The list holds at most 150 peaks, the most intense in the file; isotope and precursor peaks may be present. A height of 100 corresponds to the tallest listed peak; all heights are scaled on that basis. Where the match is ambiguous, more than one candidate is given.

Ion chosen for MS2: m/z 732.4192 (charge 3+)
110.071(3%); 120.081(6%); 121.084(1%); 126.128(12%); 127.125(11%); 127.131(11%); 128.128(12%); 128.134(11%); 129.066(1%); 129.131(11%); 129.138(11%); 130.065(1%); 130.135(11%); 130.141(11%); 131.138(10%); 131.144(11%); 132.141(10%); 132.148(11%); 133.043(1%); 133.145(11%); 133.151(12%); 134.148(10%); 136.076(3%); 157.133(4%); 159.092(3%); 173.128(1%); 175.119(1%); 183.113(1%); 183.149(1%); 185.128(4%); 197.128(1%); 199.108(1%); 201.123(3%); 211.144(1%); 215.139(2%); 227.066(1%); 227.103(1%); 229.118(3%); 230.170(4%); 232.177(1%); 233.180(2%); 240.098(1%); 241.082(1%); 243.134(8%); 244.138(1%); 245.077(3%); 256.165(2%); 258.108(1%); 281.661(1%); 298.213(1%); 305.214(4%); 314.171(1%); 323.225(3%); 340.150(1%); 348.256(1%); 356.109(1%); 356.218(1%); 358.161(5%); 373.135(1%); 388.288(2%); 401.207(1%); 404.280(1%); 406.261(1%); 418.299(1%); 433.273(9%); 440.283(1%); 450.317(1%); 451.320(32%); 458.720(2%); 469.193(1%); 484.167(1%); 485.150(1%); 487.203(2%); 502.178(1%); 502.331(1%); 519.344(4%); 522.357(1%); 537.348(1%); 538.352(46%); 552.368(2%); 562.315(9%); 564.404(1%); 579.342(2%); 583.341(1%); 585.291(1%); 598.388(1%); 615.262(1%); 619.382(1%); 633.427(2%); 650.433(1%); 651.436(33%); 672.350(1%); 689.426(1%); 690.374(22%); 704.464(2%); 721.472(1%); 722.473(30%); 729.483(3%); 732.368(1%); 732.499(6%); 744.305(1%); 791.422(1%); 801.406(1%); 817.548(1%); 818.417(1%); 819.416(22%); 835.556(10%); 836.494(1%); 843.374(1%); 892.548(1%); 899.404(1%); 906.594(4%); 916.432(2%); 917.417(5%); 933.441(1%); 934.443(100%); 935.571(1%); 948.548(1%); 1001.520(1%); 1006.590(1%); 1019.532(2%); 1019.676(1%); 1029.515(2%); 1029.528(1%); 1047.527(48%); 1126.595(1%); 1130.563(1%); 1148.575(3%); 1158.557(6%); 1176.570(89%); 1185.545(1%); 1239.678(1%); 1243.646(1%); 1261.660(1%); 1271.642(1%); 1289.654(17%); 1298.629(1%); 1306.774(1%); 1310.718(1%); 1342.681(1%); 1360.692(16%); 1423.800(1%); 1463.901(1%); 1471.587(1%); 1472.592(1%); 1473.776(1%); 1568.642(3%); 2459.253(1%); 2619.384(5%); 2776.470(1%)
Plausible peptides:
1. (+304.21)-QEQEDLELAIALSK(+304.21) | 0.99
PTMs: a TMTpro tag on the N-terminus and a TMTpro tag on K14
Formula: C84[13C]14H165N19[15N]4O32
Calculated monoisotopic mass: 2194.2342 Da
Mass error: +0.7 ppm
Explained intensity: 88%
Backbone bonds with an ion: 13 of 13
Observed mass: 2194.236 Da
Assigned peaks: 451.320: y1 | 538.352: y2 | 651.436: y3 | 722.473: y4 | 835.556: y5 | 906.594: y6 | 1019.676: y7 | 433.273: b1 | 562.315: b2 | 690.374: b3 | 819.416: b4 | 934.443: b5 | 1047.527: b6 | 1176.570: b7 | 1289.654: b8 | 1360.692: b9 | 1473.776: b10 | 633.427: y3-H2O | 704.464: y4-H2O | 817.548: y5-H2O | 801.406: b4-H2O | 916.432: b5-H2O | 917.417: b5-NH3 | 1029.515: b6-H2O | 1158.557: b7-H2O | 1271.642: b8-H2O | 1342.681: b9-H2O | 791.422: a4 | 1019.532: a6 | 1148.575: a7 | 1261.660: a8 | 157.133: internal LA-CO | 173.128: internal LS-CO | 183.113: internal LS-H2O | 185.128: internal LA | 201.123: internal LS | 215.139: internal LE-CO | 227.066: internal ED-H2O | 229.118: internal DL | 240.098: internal EQ-H2O | 243.134: internal LE | 245.077: internal ED | 256.165: internal AIA | 258.108: internal EQ | 298.213: internal LAI | 314.171: internal ELA | 340.150: internal EDL-H2O | 356.218: internal LEL | 358.161: internal EDL | 373.135: internal QED | 487.203: internal EDLE | 502.178: internal EQED | 305.214: intact tag | 126.128: reporter ion | 127.125: reporter ion | 127.131: reporter ion | 128.128: reporter ion | 128.134: reporter ion | 129.131: reporter ion | 129.138: reporter ion | 130.135: reporter ion | 130.141: reporter ion | 131.138: reporter ion | 131.144: reporter ion | 132.141: reporter ion | 132.148: reporter ion | 133.145: reporter ion | 133.151: reporter ion | 134.148: reporter ion | 244.138: internal LE isotope

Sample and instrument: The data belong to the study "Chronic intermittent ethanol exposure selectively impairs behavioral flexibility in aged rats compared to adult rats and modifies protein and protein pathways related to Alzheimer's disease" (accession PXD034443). In terms of species, the sample is from Rattus norvegicus. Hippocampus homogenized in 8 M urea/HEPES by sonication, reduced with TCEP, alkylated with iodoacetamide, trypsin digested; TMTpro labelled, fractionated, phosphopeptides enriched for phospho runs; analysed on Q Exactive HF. Experimental condition: material: hippocampus; time: young adult (8 weeks old at start); tmt mix: ethanol gavage and water gavage rats; fraction: 19. Digested with trypsin. The instrument in this experiment was Q Exactive HF.